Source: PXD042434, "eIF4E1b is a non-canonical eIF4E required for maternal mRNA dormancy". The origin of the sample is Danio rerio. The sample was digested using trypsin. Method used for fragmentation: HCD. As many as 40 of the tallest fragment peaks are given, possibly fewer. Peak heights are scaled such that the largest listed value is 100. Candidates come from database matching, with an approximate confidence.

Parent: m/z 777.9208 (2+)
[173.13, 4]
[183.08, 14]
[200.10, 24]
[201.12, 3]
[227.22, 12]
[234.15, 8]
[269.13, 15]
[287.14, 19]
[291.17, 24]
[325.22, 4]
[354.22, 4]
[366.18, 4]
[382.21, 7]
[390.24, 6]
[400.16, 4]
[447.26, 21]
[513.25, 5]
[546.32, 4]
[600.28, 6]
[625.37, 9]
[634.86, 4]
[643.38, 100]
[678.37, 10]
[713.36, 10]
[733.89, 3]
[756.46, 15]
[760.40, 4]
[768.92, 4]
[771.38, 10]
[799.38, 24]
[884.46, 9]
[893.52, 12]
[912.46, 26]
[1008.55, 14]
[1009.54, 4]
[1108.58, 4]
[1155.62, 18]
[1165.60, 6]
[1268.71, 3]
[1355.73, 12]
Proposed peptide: AQSLFDHIPVGVGSK
Probability: 99%
Runners-up: -
Precursor error: +4.4 ppm; Share of listed intensity explained: 91%; Cleavages seen: 12 of 14; Protein: RNA-splicing ligase RtcB homolog (rtcb, Q6NZS4); Residues: 144-158; Termini: one end was not made by the enzyme; Order not fixed by the main ion series: A1-Q2, S14-K15
Fragment matches:
173.13,internal SL-CO
183.08,b2-NH3
200.10,b2
201.12,internal SL
234.15,y2
269.13,b3-H2O
287.14,b3
291.17,y3
366.18,internal DHI
382.21,b4-H2O
390.24,y4
400.16,internal FDH
447.26,y5
513.25,internal LFDH
546.32,y6
625.37,y7-H2O
634.86,y12^2
643.38,y7
678.37,y13^2
733.89,y14-NH3^2
756.46,y8
768.92,precursor-H2O^2
771.38,a7
799.38,b7
884.46,a8
893.52,y9
912.46,b8
1008.55,y10
1108.58,b10
1155.62,y11
1165.60,b11
1268.71,y12
1355.73,y13